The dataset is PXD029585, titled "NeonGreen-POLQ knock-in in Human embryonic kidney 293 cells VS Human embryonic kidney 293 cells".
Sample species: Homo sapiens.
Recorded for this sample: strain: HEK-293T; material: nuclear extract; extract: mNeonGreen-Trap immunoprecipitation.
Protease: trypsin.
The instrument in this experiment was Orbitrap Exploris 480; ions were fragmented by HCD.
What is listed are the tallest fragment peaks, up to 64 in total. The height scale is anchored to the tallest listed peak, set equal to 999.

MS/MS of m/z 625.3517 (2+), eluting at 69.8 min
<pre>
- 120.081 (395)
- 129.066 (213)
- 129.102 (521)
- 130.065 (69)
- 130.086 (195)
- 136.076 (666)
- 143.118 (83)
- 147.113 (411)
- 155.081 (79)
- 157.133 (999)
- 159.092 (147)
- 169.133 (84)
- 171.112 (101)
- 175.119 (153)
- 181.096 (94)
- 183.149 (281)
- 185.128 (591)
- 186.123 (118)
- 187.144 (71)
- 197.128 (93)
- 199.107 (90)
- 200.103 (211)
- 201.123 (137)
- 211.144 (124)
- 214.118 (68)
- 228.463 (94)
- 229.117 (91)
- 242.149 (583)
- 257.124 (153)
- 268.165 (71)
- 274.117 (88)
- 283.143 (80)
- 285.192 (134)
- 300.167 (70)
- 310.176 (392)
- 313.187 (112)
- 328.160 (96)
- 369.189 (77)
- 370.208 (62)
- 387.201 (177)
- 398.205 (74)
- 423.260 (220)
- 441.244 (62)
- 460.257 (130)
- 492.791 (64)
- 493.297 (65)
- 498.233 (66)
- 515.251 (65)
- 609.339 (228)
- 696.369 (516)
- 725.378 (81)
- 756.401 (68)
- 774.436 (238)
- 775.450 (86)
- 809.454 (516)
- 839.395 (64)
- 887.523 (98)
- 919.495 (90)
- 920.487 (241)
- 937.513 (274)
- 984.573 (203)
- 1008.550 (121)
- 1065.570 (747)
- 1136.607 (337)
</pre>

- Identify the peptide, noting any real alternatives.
  LAGAQLSWLYK
Conf.: 99%

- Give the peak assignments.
  157.133 = a2, 1065.570 = y9, 136.076 = immonium Y, 185.128 = b2, 242.149 = b3, 129.102 = y1-H2O, 696.369 = y5, 809.454 = y6, 147.113 = y1, 310.176 = y2, 1136.607 = y10, 937.513 = y7, 920.487 = y7-NH3, 609.339 = y4, 423.260 = y3, 129.066 = internal AG, 200.103 = internal AQ, 130.086 = y1-NH3, 387.201 = internal LSW, 257.124 = internal GAQ, 159.092 = immonium W, 201.123 = internal LS, 285.192 = a4, 460.257 = y7-H2O(2+), 1008.550 = y8, 313.187 = b4, 328.160 = internal AGAQ, 919.495 = y7-H2O, 274.117 = internal SW, 369.189 = internal LSW-H2O, 300.167 = internal WL, 441.244 = b5, 370.208 = internal GAQL

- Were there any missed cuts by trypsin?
  Missed cleavages: none.

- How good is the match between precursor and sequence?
  The calculated value is m/z 625.3506, and the resulting error is +1.8 ppm.

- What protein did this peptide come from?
  Putative GTP-binding protein 6 (GTPBP6, O43824), residues 470 to 480.

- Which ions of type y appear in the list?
  y1, y2, y3, y4, y5, y6, y7, y8, y9 and y10.